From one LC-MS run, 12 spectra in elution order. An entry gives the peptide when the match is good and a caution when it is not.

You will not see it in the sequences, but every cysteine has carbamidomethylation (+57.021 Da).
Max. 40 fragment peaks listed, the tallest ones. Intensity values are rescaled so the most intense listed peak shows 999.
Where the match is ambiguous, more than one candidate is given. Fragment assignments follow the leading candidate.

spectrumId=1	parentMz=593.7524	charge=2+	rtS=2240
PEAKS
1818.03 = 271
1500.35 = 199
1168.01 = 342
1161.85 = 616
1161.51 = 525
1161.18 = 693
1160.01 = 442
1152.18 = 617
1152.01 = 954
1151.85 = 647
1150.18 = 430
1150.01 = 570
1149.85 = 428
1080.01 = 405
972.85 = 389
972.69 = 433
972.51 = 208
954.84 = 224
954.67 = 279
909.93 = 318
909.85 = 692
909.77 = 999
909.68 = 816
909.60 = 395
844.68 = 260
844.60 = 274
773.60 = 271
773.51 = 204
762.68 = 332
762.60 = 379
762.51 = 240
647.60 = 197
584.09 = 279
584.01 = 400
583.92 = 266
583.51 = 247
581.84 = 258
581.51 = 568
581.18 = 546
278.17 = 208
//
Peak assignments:
647.60 → y5+
762.60 → y6+ +D
909.77 → y7+ +F
278.17 → b2+ +YN
Ranked matches:
1. YNFDEEQNK | 90%
Modified residues: none; Precursor error: -3.0 ppm; Cleavages seen: 3 of 8

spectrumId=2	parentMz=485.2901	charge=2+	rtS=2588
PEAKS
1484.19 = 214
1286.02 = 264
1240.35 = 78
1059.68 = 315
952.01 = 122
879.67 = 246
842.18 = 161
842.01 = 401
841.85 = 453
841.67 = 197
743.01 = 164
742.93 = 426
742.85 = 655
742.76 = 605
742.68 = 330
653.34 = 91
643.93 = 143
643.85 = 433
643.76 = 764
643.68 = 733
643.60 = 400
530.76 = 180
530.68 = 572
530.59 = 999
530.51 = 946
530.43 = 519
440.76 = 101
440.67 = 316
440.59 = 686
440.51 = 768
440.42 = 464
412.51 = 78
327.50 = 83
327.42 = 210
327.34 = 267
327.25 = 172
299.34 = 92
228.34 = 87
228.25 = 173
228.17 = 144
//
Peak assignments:
530.59 → y6+
643.76 → y7+ +L
742.85 → y8+ +V
841.85 → y9+ +V
228.25 → b3+ +GAV
327.34 → b4+ +V
440.51 → b5+ +L
299.34 → a4+
Ranked matches:
1. GAVVLPAGTGK | 90%
Modified residues: none; Precursor error: +0.2 ppm; Cleavages seen: 4 of 10

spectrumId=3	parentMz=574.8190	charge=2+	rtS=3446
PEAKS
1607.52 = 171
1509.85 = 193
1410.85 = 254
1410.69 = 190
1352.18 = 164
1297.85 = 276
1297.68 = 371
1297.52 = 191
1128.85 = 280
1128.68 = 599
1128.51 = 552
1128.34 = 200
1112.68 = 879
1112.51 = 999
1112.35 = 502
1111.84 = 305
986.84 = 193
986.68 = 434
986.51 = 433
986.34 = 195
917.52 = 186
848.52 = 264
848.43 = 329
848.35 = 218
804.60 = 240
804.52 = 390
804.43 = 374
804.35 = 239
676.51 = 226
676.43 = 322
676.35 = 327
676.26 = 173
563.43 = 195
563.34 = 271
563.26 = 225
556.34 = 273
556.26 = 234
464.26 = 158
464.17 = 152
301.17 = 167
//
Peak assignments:
301.17 → y3+ +GPK
464.26 → y4+ +Y
563.34 → y5+ +V
676.35 → y6+ +I
804.52 → y7+ +Q
917.52 → y8+ +L
848.43 → b8+
Ranked matches:
1. GSSLQIVYGPK | 90%
Modified residues: none; Precursor error: -0.2 ppm; Cleavages seen: 6 of 10

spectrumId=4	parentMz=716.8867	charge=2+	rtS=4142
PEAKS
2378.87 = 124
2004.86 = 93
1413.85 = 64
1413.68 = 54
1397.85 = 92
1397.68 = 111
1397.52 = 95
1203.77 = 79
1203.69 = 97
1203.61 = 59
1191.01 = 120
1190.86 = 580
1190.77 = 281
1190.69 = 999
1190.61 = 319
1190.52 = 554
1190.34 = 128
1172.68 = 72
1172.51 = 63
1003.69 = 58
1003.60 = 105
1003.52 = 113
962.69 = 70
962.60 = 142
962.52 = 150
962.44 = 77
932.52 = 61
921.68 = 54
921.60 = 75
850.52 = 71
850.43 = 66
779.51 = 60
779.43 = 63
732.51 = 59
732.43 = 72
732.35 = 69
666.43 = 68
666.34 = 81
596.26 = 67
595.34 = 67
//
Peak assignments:
732.43 → y6+
932.52 → y8+ +TV
1003.52 → y9+ +A
1203.69 → y11+ +TV
666.34 → y12++ +Q
Ranked matches:
1. TQTVATVTLDDIR | 90%
Modified residues: none; Precursor error: +1.3 ppm; Cleavages seen: 5 of 12

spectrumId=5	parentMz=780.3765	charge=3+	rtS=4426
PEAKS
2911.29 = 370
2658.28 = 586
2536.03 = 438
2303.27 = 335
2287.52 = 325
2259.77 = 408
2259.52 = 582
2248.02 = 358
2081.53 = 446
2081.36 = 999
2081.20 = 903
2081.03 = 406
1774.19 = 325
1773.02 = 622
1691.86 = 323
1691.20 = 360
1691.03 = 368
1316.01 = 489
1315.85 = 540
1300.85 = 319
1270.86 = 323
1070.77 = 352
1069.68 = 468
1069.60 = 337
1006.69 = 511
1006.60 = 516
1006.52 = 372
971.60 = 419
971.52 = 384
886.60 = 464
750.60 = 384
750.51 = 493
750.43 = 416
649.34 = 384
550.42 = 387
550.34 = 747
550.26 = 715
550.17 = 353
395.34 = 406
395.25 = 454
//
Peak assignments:
550.34 → y4+
649.34 → y5+ +V
750.51 → y6+ +T
1006.60 → y9+ +GAQ
1270.86 → y11+ +TY
1069.68 → b10+
1691.03 → b16+
886.60 → b17-H2O++
1070.77 → b10+ isotope
Ranked matches:
1. IQEGNDLTVVTYGAQTVDCQK | 90%
Modified residues: only the fixed ones; Precursor error: -1.5 ppm; Cleavages seen: 5 of 20

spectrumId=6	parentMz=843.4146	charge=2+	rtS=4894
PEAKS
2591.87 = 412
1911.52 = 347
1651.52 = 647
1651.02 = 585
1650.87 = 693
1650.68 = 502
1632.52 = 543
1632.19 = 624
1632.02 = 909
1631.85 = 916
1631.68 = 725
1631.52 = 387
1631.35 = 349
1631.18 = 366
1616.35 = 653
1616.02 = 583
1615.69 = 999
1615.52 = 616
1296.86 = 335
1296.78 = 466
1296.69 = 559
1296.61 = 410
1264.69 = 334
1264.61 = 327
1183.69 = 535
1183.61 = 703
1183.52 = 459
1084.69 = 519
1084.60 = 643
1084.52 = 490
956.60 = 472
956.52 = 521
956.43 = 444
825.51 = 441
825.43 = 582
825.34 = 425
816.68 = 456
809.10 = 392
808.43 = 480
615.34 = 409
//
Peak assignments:
956.52 → y8+
1183.61 → y10+ +NL
1296.69 → y11+ +I
Ranked matches:
1. M[+15.9949]EIINLSSYTEIEK | 60%
2. none of these | 40%

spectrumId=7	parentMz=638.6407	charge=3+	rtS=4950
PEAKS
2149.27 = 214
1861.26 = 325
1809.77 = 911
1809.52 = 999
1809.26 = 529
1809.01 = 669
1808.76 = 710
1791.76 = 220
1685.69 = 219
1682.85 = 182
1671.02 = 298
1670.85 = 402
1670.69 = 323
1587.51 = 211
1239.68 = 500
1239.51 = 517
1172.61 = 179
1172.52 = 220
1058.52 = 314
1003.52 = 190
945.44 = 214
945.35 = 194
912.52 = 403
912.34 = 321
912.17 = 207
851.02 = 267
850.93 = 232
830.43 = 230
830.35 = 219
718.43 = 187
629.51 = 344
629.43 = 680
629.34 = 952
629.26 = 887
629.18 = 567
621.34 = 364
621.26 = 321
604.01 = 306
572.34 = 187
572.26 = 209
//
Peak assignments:
572.26 → y5+
629.34 → y6+ +G
851.02 → y15++
604.01 → b5+
830.43 → b7+ +II
945.44 → b8+ +D
1058.52 → b9+ +L
1172.52 → b10+ +N
1670.85 → b15+
1682.85 → y15-H2O+
Ranked matches:
1. NVDCDIIDLNLGCPAPK | 99%
Modified residues: only the fixed ones; Precursor error: -1.1 ppm; Cleavages seen: 9 of 16

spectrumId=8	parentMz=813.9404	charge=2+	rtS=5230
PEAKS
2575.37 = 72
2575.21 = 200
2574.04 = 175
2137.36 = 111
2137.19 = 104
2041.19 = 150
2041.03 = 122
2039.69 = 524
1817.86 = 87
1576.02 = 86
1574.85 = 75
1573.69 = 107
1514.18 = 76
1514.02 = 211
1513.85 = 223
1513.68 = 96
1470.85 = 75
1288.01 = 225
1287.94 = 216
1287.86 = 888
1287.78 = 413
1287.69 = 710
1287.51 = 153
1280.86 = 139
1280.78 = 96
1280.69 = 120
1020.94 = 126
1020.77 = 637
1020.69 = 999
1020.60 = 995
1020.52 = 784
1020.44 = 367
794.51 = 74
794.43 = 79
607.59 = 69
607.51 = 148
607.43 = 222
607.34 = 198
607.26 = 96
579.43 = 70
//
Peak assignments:
794.43 → y7+
1020.69 → y9+ +PE
1287.86 → y12+ +PGI
1513.85 → y14+ +PE
607.43 → b6+
1280.86 → b12+
579.43 → a6+
Ranked matches:
1. IPEPGIPESFNVLSK | 90%
Modified residues: none; Precursor error: -0.1 ppm; Cleavages seen: 5 of 14

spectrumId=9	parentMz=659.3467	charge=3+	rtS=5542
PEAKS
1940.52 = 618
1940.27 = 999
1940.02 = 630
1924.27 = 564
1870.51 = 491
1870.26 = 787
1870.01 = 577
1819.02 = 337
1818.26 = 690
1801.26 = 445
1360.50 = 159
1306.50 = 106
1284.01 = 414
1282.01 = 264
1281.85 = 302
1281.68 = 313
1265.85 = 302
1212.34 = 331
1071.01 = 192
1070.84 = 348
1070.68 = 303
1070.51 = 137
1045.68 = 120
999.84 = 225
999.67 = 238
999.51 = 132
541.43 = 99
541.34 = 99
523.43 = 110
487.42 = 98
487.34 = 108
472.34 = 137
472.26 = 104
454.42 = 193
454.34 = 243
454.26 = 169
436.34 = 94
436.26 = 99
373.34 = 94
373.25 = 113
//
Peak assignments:
1818.26 → y17+
373.25 → b4+
472.34 → b5+ +V
1265.85 → b13+
541.34 → b6-H2O+
454.26 → b5-H2O+ or y12+++
Ranked matches:
1. ASLTVSGQLHAEAFAQAFK | 90%
Modified residues: none; Precursor error: +1.0 ppm; Cleavages seen: 4 of 18

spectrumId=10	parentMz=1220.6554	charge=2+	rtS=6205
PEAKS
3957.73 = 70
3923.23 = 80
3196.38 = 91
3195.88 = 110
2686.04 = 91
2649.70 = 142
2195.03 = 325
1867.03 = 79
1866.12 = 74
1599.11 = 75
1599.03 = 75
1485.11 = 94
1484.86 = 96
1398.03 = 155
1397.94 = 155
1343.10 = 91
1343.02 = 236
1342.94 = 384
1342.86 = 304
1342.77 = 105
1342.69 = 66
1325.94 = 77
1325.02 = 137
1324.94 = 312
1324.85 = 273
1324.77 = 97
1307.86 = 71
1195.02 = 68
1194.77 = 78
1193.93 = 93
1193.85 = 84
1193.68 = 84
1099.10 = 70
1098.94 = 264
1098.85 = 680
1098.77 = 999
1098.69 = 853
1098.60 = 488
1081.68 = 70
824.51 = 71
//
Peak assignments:
1098.77 → y10+
1397.94 → y12+ +WL
1484.86 → y13+ +S
1599.11 → y14+ +N
1342.94 → b12+
1081.68 → y10-NH3+
1193.93 → y11-H2O+
1866.12 → y17-H2O+
824.51 → b8-H2O+
1324.94 → b12-H2O+
Ranked matches:
1. VVCVVATLNSWLPNGQQIVQSK | 60%
2. none of these | 40%

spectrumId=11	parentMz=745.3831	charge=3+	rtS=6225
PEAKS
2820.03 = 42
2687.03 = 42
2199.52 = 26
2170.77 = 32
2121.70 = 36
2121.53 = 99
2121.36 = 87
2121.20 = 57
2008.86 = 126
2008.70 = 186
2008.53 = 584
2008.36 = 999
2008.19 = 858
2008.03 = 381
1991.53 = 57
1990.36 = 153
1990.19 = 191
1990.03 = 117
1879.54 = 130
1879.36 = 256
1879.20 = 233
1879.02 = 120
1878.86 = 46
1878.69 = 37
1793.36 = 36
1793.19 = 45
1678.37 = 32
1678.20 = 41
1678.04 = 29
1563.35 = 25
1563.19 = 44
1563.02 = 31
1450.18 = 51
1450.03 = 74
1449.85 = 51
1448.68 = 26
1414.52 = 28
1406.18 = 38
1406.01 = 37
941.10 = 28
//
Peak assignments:
1450.03 → y12+
1563.19 → y13+ +L
1678.20 → y14+ +D
1879.36 → y16+ +SN
2008.36 → y17+ +E
2121.53 → y18+ +L
1990.19 → y17-H2O+
Ranked matches:
1. ILESNDLGLLDFTYEINHK | 90%
Modified residues: none; Precursor error: +0.4 ppm; Cleavages seen: 6 of 18

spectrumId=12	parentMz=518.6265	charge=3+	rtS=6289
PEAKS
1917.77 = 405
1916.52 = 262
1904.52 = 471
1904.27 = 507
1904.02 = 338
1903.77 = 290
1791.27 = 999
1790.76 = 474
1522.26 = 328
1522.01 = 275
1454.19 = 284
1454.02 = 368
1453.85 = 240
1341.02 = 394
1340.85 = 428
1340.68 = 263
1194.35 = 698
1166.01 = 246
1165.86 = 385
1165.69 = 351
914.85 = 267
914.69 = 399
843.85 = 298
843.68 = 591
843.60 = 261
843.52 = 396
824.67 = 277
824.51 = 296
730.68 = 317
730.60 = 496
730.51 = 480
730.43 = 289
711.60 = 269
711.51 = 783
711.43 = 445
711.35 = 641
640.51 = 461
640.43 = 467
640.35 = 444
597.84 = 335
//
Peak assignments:
730.60 → y6+
843.68 → y7+ +I
914.69 → y8+ +A
640.43 → b6+
711.51 → b7+ +A
824.51 → b8+ +I
1165.86 → b11+ +DLL
Ranked matches:
1. HNAGFIAIDLLLEK | 90%
Modified residues: none; Precursor error: -2.4 ppm; Cleavages seen: 4 of 13

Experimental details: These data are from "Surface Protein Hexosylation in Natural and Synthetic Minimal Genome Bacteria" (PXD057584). Species in the dataset: Mycoplasmoides genitalium G37 and Mycoplasma mycoides subsp. capri str. GM12. Sample conditions: strain: JCVI-Syn3A; material: membrane-enriched cell fraction; genotype: synthetic minimal genome; medium: SP4 medium with 3 mg/mL maltose; time: stationary phase; extract: trypsin/Lys-C digest, C18 cleanup. Digestion enzyme: trypsin. The mass spectrometer used for acquisition was LTQ Orbitrap Velos Pro. Fragments were measured at unit resolution, so match them within 0.5 m/z.